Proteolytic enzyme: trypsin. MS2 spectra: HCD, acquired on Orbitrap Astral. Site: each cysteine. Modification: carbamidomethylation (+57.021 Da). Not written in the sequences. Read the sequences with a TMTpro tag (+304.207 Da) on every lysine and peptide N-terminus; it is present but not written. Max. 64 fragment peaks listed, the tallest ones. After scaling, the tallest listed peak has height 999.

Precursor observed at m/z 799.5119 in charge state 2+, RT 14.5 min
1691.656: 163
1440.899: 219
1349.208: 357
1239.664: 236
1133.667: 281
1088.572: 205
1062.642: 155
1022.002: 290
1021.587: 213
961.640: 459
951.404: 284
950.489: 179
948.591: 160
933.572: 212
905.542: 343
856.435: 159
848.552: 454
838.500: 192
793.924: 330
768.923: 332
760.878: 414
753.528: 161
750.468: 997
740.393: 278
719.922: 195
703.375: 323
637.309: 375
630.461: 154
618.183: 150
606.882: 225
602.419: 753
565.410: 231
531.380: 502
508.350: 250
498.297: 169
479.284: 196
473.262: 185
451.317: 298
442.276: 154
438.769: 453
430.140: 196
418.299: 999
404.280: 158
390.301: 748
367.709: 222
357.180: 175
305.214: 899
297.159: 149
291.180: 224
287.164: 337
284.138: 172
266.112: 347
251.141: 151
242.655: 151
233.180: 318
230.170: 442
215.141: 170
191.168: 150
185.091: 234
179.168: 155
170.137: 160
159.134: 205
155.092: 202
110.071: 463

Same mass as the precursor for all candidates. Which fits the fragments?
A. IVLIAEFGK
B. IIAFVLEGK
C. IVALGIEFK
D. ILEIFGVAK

B, peptide IIAFVLEGK. Matched b and y fragment ions: 4 for A, 8 for B, 2 for C and 3 for D.

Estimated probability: 99%
Fragment assignments: y1 = 451.317 | y2 = 508.350 | y4 = 750.468 | b1 = 418.299 | b2 = 531.380 | b3 = 602.419 | b5 = 848.552 | b6 = 961.640 | a1 = 390.301 | intact tag = 305.214